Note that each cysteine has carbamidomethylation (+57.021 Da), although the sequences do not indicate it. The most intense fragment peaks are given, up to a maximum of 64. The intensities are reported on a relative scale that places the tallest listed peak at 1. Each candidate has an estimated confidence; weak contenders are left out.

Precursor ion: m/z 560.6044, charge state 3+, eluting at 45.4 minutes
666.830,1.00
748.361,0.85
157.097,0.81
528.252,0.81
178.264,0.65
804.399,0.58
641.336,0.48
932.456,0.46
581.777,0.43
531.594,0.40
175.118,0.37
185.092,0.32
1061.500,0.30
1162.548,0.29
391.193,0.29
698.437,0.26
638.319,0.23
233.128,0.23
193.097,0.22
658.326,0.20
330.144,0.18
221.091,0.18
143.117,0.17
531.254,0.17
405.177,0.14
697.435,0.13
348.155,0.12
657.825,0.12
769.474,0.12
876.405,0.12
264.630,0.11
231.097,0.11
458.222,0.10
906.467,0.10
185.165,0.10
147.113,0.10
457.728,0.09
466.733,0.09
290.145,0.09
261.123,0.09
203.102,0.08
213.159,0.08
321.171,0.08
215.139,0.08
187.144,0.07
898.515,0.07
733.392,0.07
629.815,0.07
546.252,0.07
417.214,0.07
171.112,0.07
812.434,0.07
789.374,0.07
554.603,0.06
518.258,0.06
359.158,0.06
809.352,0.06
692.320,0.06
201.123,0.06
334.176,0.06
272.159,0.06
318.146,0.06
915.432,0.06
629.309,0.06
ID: SPYGLTEQYLHTDR (confident, 99%)
Modifications: none | Molecular formula: C74H110N20O25 | Theoretical neutral mass: 1678.7951 Da | Error: -2.2 ppm | Intensity explained: 76% | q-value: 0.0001 | Measured neutral mass: 1678.791 Da | Residues the ladder does not order: none
Matched peaks:
mz,ion
143.117,internal GL-CO
157.097,a2
171.112,internal GL
175.118,y1
185.092,b2
187.144,internal LT-CO
193.097,internal YG-CO
203.102,internal TE-CO
215.139,internal LT
221.091,internal YG
231.097,internal TE
233.128,internal PY-CO
261.123,internal PY
264.630,y4(2+)
272.159,internal GLT
290.145,y2
318.146,internal PYG
321.171,y5(2+)
330.144,b3-H2O
334.176,internal YGL
348.155,b3
359.158,internal TEQ
391.193,y3
405.177,b4
457.728,y7-H2O(2+)
458.222,y7-NH3(2+)
466.733,y7(2+)
518.258,b5
528.252,y4
531.254,y8(2+)
531.594,y13(3+)
554.603,precursor-H2O(3+)
581.777,y9(2+)
629.309,y10-H2O(2+)
629.815,y10-H2O(2+) iso1
638.319,y10(2+)
641.336,y5
657.825,y11-H2O(2+)
666.830,y11(2+)
804.399,y6
876.405,b8
915.432,y7-NH3
932.456,y7
1061.500,y8
1162.548,y9

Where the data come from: The sample: organism: Papio (baboon). Proteolytic enzyme: trypsin. Setup: Orbitrap Fusion Lumos, HCD.